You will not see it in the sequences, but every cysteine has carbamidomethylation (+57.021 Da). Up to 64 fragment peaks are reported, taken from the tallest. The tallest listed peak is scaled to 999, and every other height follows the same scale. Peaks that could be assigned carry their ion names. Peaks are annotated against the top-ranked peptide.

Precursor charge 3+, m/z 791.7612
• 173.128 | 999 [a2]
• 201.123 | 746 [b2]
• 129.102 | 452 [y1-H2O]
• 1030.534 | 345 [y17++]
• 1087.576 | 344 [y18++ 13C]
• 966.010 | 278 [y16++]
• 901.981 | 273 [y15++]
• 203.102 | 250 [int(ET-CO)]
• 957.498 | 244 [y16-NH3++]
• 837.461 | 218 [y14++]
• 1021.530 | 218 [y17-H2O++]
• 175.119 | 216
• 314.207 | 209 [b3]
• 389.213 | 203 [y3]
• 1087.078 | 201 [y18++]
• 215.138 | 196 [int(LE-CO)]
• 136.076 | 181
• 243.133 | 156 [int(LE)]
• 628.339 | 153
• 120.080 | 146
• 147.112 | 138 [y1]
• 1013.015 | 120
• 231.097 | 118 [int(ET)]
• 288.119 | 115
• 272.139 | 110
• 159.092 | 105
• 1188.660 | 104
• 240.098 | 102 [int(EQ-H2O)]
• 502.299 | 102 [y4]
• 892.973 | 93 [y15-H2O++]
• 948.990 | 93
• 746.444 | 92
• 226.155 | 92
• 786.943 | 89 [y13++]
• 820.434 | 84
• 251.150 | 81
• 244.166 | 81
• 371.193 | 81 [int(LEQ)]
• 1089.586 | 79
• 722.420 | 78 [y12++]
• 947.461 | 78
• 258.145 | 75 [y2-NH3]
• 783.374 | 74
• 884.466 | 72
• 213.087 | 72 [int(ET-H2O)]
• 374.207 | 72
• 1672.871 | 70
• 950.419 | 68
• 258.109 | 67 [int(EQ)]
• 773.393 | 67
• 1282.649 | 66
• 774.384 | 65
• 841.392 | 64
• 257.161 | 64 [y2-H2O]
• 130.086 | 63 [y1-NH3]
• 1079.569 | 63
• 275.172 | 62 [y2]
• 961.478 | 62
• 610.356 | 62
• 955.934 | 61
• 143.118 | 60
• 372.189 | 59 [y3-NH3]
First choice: SLLEQETENLRTEISKLNQK
How sure: almost certain
Calculated monoisotopic mass: 2372.2547 Da
Protein: RB1-inducible coiled-coil protein 1 (RB1CC1, Q8TDY2)
Position in protein: 1091-1110
Precursor neutral mass: 2372.262 Da
Stretches of unproven order: S1-L2, N9-K16

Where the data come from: Species of origin: Homo sapiens. Recorded for this sample: clinical group: histologically normal; time: fetal; material: heart; extract: basic reversed-phase peptide fractionation; method: basic reversed-phase fractionation, LTQ Orbitrap Elite; fraction: 12. Digested with trypsin. Dissociation method: HCD.